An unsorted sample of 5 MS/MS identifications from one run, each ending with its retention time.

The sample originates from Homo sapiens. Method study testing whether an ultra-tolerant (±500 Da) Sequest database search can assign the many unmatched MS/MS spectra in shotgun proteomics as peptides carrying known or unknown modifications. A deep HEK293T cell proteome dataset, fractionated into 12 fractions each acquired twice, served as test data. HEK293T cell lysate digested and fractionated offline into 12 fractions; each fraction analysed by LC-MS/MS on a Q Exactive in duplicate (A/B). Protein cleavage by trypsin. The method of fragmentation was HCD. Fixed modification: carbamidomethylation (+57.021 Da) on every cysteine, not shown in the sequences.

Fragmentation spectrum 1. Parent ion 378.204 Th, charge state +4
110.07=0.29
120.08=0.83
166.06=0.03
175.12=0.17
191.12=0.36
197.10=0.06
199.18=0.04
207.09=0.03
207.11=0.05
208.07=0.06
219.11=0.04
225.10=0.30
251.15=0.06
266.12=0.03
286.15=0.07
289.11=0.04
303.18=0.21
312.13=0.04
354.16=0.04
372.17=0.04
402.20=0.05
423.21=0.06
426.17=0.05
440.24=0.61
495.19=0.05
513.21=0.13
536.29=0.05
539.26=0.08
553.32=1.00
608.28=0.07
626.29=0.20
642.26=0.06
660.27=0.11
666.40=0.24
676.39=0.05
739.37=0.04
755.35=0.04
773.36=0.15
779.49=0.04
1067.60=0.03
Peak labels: 175.12 y1, 303.18 y2, 440.24 y3, 553.32 y4, 666.40 y5, 779.49 y6, 1067.60 y9, 219.11 b2, 286.15 y2-NH3, 423.21 y3-NH3, 536.29 y4-NH3, 191.12 a2, 197.10 SH-CO internal, 207.09 SH-H2O internal, 225.10 SH internal, 251.15 LH internal, 266.12 HQ internal, 289.11 SSN internal, 312.13 SHS internal, 354.16 FSH-H2O internal, 372.17 FSH internal, 402.20 SSNL internal, 426.17 HSSN internal, 110.07 immonium H, 120.08 immonium F
Peptide: AFSHSSNLILHQR
How sure: 99%
Lower-ranked matches: none
Recorded at 71.1 min

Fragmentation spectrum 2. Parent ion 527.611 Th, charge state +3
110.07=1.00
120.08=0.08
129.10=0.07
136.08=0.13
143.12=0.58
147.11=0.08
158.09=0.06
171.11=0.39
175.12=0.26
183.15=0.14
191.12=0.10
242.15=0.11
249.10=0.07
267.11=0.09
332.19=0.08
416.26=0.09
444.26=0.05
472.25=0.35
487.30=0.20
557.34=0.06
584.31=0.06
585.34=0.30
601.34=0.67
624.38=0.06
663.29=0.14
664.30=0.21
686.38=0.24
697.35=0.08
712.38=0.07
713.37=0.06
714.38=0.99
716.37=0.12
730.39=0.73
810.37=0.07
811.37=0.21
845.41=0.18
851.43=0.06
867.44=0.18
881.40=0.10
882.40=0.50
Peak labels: 175.12 y1, 416.26 y3, 487.30 y4, 601.34 y5, 730.39 y6, 867.44 y7, 472.25 b4, 585.34 b5, 714.38 b6, 851.43 b7, 158.09 y1-NH3, 584.31 y5-NH3, 712.38 y6-H2O, 713.37 y6-NH3, 697.35 b6-NH3, 444.26 a4, 557.34 a5, 686.38 a6, 249.10 EH-H2O internal, 267.11 EH internal, 110.07 immonium H
Peptide: RVSELEHENAQLR
How sure: 99%
Lower-ranked matches: none
Likely also present: AVAFSEDGQK, 2+, precursor 526.26. Ions: 147.11 y1, 171.11 b2, 242.15 b3, 332.19 y3, 663.29 y6, 810.37 y7, 881.40 y8
Recorded at 48.4 min

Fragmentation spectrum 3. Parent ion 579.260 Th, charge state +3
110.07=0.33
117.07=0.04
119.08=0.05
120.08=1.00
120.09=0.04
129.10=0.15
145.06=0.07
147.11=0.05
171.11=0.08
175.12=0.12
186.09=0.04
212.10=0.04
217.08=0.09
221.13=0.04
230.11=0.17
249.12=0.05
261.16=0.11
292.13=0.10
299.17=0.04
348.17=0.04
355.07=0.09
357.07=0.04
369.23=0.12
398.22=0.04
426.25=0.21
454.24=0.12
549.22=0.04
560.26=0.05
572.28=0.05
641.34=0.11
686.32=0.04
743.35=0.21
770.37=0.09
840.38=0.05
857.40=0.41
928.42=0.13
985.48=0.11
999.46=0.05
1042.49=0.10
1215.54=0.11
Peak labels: 147.11 y1, 261.16 y3, 398.22 y4, 572.28 y6, 686.32 y7, 743.35 y8, 928.42 y10, 999.46 y11, 1215.54 y13, 145.06 b2, 292.13 b3, 129.10 y1-H2O, 117.07 a2, 186.09 AN internal, 212.10 TQ-H2O internal, 217.08 TD internal, 221.13 FT-CO internal, 230.11 TQ internal, 249.12 FT internal, 110.07 immonium H, 120.08 immonium F
Peptide: SGFTQTDAANGNSSHGGK
How sure: 99%
Lower-ranked matches: none
Likely also present: LGQSESQGPPR, 2+, precursor 578.29. Ions: 171.11 b2, 175.12 y1, 299.17 b3, 369.23 y3, 426.25 y4, 641.34 y6, 770.37 y7, 1042.49 y10
Recorded at 33.4 min

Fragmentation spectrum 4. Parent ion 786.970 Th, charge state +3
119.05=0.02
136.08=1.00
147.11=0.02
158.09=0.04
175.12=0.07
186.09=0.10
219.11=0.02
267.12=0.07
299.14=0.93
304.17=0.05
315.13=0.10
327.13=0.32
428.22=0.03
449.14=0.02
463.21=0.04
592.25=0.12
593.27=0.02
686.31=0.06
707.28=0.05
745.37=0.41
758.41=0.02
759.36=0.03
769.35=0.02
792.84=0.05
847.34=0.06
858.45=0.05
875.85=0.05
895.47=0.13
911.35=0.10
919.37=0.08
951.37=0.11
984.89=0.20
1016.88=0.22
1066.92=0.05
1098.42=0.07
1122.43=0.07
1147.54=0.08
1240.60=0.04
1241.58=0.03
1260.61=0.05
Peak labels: 175.12 y1, 463.21 y3, 592.25 y4, 707.28 y5, 911.35 y7, 792.84 y13++, 951.37 y16++, 1016.88 y17++, 1098.42 y18++, 327.13 b2, 158.09 y1-NH3, 847.34 y7-CH4SO, 919.37 y16-CH4SO++, 984.89 y17-CH4SO++, 299.14 a2, 449.14 MSDD internal, 136.08 immonium Y
Peptide: YYMSDDISRDSDGM(ox)DEQCR
How sure: 99%
Lower-ranked matches: none
Recorded at 83.5 min

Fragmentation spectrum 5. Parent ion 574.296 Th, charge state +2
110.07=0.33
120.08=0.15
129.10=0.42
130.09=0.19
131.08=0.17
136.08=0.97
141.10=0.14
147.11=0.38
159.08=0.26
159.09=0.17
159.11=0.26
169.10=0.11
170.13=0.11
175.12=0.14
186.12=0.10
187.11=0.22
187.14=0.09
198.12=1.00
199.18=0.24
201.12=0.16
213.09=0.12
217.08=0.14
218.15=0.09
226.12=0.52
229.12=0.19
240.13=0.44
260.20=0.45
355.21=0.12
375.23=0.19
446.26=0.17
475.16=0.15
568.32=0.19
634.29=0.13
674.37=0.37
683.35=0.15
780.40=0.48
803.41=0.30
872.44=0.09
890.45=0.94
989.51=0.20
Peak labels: 147.11 y1, 260.20 y2, 375.23 y3, 446.26 y4, 674.37 y6, 803.41 y7, 890.45 y8, 989.51 y9, 159.08 b2, 129.10 y1-H2O, 130.09 y1-NH3, 872.44 y8-H2O, 240.13 b3-H2O, 131.08 a2
Peptide: ASVSQ(deam)VEADLK
How sure: 99%
Lower-ranked matches: none
Recorded at 109.8 min